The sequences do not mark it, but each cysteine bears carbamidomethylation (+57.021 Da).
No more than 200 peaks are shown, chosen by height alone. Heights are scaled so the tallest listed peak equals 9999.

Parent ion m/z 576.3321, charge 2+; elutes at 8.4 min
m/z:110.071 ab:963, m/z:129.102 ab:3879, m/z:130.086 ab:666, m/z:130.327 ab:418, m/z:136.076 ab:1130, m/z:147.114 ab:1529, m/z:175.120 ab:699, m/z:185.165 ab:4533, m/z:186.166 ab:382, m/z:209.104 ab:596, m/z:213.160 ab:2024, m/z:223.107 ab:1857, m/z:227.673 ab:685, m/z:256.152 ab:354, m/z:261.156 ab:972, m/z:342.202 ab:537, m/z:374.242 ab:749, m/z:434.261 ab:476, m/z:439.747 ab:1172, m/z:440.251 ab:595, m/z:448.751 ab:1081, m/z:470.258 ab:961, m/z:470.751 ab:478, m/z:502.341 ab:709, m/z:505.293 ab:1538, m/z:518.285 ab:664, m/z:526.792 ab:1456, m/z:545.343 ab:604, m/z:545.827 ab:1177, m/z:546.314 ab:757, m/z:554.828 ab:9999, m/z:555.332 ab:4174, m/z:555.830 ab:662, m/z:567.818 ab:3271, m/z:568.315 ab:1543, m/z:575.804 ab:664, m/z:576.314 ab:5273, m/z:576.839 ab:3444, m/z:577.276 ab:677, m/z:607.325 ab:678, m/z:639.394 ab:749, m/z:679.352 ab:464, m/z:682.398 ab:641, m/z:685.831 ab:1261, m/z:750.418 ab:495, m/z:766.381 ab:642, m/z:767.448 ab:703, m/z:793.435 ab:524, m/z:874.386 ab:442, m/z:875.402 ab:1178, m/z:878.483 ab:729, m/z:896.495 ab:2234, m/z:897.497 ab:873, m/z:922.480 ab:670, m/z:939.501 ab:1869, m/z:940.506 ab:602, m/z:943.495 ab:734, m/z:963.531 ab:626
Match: VLEQHK[+43.0058]LNK
Reliability: 0.80
Could also be: another sequence or form (confidence 0.20)
Precursor neutral mass: 1150.650 Da
Annotation:
110.07	immonium H
129.10	y1-H2O
130.09	y1-NH3
147.11	y1
185.17	a2
186.17	a2 13C
213.16	b2
261.16	y2
342.20	b3
374.24	y3
470.26	b4
518.29	y8-NH3²⁺
526.79	y8²⁺
545.34	y4
567.82	prec-NH3²⁺
568.32	prec-NH3²⁺ 13C
607.33	b5
682.40	y5
793.44	y6-NH3
922.48	y7-NH3
939.50	y7
940.51	y7 13C

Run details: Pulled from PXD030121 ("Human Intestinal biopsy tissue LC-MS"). Material from Homo sapiens was analysed. The sample: material: colon biopsy tissue; clinical group: severe ulcerative colitis; treatment: none (no infliximab history). The proteins had been digested by trypsin. How were the spectra acquired? On Orbitrap Exploris 480, using HCD.